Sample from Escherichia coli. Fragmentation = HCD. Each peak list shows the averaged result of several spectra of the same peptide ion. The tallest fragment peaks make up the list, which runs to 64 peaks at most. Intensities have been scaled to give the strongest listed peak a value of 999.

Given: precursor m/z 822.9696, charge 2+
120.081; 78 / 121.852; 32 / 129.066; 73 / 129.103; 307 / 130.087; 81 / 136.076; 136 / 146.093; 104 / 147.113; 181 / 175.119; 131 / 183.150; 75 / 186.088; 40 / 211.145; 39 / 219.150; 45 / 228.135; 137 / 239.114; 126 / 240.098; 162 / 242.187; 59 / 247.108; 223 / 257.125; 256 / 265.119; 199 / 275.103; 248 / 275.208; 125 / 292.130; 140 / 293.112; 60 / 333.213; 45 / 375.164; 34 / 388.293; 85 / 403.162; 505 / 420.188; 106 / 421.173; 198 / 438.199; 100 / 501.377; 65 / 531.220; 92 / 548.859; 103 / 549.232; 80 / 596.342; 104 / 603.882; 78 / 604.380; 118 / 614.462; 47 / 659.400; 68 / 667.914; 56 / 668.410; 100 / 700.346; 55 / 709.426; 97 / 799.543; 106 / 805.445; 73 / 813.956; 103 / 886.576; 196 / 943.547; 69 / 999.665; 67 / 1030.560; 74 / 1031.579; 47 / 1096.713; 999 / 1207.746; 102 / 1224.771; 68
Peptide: EYQQPISGQLLLKK
Confidence: 99%
Other possibilities: none
Theoretical neutral mass: 1643.9247 Da
Backbone bonds with an ion: 11 of 13
Taxon: Escherichia coli
What each peak is: y(10) 1096.71; b(3)-H2O 403.16; y(1)-H2O 129.10; int. QQ 257.13; b(2)-H2O 275.10; a(2) 265.12; b(3) 421.17; y(8) 886.58; y(1) 147.11; int. YQ 292.13; imm(Y) 136.08; y(2) 275.21; y(11)-NH3++ 604.38; y(7) 799.54; int. YQQ 420.19; int. PISGQL 596.34; y(10)++ 548.86; y(11)-NH3 1207.75; y(12)-NH3++ 668.41; b(4)-H2O 531.22; y(3) 388.29; y(1)-NH3 130.09; b(4) 549.23; y(11)-H2O++ 603.88; int. PI-CO 183.15; y(11) 1224.77; y(9) 999.67; y(4) 501.38; b(2) 293.11; int. LK 242.19; y(12)-H2O++ 667.91; y(5) 614.46; int. GQ 186.09; int. PI 211.15